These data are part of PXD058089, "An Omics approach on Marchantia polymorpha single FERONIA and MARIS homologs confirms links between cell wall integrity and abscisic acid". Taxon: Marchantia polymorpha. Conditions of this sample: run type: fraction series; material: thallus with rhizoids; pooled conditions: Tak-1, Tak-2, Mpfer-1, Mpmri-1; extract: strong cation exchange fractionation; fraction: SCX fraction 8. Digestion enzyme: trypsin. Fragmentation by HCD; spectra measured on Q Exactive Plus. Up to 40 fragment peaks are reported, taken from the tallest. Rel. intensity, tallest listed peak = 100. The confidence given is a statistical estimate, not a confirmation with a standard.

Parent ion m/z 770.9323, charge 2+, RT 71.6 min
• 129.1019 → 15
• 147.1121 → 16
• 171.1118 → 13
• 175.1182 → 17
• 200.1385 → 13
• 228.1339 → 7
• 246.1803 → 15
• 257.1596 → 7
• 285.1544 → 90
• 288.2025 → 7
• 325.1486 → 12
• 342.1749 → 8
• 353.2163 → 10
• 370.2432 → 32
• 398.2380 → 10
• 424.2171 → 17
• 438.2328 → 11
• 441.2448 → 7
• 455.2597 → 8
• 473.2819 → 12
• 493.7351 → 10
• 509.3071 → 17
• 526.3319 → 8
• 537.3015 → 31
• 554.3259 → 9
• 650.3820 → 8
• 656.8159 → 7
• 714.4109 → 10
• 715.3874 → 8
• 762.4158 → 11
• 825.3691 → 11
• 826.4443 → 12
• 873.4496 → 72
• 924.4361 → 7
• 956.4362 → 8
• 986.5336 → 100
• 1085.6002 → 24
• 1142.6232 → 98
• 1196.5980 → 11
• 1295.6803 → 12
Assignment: LGNIGVLTGNQGQIR at M+1
Reliability: good
Modifications: none | Formula: C65H114N22O21 | Intensity explained: 74% | Bonds covered: 10 of 14 | Neutral mass: 1539.850 Da (M+1 peak)
Peak identities: 175.1182: y1 | 288.2025: y2 | 473.2819: y4 | 715.3874: y6 | 873.4496: y8 | 986.5336: y9 | 1085.6002: y10 | 1142.6232: y11 | 171.1118: b2 | 285.1544: b3 | 398.2380: b4 | 455.2597: b5 | 554.3259: b6 | 438.2328: b5-NH3 | 537.3015: b6-NH3 | 650.3820: b7-NH3 | 257.1596: a3 | 370.2432: a4 | 526.3319: a6 | 200.1385: int NI-CO | 228.1339: int NI | 342.1749: int GNIG